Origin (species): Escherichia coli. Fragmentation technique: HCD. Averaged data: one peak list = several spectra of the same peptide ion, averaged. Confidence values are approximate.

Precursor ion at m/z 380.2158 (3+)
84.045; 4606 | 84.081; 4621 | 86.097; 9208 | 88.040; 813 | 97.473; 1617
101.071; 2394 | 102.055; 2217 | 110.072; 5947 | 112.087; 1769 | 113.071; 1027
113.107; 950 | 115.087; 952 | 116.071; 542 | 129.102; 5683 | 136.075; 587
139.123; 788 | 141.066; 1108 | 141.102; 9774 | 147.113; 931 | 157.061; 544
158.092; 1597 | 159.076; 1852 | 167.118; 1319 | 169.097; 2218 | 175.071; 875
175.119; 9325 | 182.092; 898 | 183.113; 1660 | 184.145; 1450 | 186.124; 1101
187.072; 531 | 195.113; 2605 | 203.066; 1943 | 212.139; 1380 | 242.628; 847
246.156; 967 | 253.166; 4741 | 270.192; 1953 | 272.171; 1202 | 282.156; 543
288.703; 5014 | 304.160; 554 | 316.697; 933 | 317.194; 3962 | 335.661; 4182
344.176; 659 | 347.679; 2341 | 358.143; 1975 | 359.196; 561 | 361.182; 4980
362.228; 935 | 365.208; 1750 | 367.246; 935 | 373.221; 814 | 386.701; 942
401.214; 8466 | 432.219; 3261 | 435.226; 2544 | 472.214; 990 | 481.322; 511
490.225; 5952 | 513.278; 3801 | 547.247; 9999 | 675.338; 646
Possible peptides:
- IRPPK(cam)EGER: 80%
- IRPPKE(cam)GER: 15%
The peaks do not settle the modification site.
Protein: Transcription termination factor Rho (rho, P0AG30); Protein positions: 101-109; Taxon: Escherichia coli
Fragment ions for the first candidate: Imm-E-H2O = 84.045, Imm-L/I = 86.097, Imm-E = 102.055, Imm-R-NH3 = 112.087, y1-NH3 = 158.092, y1 = 175.119, b2-NH3 = 253.166, b2 = 270.192, y2 = 304.160, b5-NH3++ = 316.697, y3 = 361.182, b3 = 367.246, y6++ = 386.701, y7++ = 435.226, y4-H2O = 472.214, y4 = 490.225, y8++ = 513.278, y5 = 675.338